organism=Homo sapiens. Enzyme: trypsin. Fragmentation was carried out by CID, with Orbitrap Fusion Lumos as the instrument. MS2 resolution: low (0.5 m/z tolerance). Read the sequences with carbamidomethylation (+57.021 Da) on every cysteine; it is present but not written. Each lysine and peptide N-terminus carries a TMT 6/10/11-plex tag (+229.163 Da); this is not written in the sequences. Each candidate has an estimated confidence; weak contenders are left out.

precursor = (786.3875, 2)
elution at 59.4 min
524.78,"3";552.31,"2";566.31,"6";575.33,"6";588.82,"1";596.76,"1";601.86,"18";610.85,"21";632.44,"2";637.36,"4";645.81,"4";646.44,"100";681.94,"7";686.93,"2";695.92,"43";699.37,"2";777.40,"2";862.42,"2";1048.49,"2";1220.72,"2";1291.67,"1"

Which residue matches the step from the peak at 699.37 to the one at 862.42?
For a gap of 163.05, the match is tyrosine (Y), with residue mass 163.06.

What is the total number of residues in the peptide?
12 residues long.

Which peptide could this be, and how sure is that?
{"QGHFYGETAAVY": "high, 99%"}

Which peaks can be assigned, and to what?
524.78 = b7^2 | 552.31 = b3 | 566.31 = b8-18^2 | 575.33 = b8^2 | 601.86 = b9-18^2 | 610.85 = b9^2 | 646.44 = b10^2 | 695.92 = b11^2 | 699.37 = b4 | 862.42 = b5 | 1048.49 = b7 | 1291.67 = b10

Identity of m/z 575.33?
The peak at m/z 575.33 is the ion b8^2, which here means the first 8 residues (QGHFYGET), charge 2+.

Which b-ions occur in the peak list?
b3, b4, b5, b7, b8, b9, b10 and b11.

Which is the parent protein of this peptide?
Polymeric immunoglobulin receptor (PIGR, P01833), residues 548 to 559.